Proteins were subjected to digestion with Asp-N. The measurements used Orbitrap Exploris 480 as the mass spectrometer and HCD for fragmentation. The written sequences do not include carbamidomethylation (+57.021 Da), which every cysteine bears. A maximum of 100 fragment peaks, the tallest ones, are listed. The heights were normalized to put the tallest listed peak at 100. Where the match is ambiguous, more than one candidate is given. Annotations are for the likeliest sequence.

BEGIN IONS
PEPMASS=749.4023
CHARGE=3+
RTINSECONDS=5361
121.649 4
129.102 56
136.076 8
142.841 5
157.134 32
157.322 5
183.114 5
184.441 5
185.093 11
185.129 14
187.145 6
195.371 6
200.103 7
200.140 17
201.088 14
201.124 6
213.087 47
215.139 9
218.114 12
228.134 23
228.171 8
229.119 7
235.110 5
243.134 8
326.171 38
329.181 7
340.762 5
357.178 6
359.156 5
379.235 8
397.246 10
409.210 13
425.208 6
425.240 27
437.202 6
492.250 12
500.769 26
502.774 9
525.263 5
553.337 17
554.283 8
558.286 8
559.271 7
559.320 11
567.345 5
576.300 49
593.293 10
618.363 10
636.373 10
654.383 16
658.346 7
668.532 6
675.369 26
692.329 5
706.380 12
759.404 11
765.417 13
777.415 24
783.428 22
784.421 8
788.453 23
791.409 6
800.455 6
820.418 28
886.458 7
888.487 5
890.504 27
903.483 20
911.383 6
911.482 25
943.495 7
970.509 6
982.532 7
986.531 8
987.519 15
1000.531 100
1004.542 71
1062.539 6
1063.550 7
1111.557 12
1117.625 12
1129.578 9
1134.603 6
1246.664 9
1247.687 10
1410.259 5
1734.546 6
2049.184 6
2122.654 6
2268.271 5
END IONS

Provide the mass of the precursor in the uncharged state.
2245.185 Da [(m/z − 1.00728) × 3].

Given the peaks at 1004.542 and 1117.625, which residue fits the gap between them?
The peaks are 113.083 apart, matching leucine or isoleucine (L/I) with residue mass 113.084.

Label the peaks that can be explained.
1000.53 y_9 | 1004.54 b_9 | 576.30 y_5 | 213.09 int PD | 326.17 int PDI | 157.13 a_2 | 425.24 int PDIV | 890.50 b_8 | 500.77 y_9²⁺ | 675.37 y_6 | 777.42 b_7 | 228.13 int LN | 788.45 y_7 | 903.48 y_8 | 553.34 int PDIVK | 200.14 int LN-CO | 654.38 int PDIVKT | 987.52 b_9-NH3 | 185.13 b_2 | 201.09 y_2-NH3 | 1117.63 b_10 | 1111.56 y_10-H2O | 218.11 y_2 | 492.25 int KSFE | 185.09 int PD-CO | 559.32 b_10²⁺ | 759.40 b_7-H2O | 1129.58 y_10 | 1246.66 b_11 | 215.14 int TL | 502.77 b_9²⁺ | 243.13 int IE | 558.29 y_5-H2O | 986.53 b_9-H2O | 228.17 int VK | 982.53 y_9-H2O | 559.27 y_5-NH3 | 886.46 y_8-NH3 | 329.18 y_6-H2O²⁺ | 229.12 int DI | 200.10 y_2-H2O | 201.12 int DI-CO | 187.15 int TL-CO | 357.18 int NIE | 359.16 int TEQ | 235.11 int SF

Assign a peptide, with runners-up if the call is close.
AIKSFETLNIEPDIVKTEQA [99%]

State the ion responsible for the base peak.
The peak at m/z 1000.531 is assigned to y_9, which represents the last 9 residues (PDIVKTEQA), charge 1+.

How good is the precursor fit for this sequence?
By calculation the m/z is 749.4020, which means an error of +0.4 ppm.

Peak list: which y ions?
y2, y5, y6, y7, y8, y9 and y10.

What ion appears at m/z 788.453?
That's y_7 at m/z 788.453, in other words the last 7 residues (IVKTEQA), charge 1+.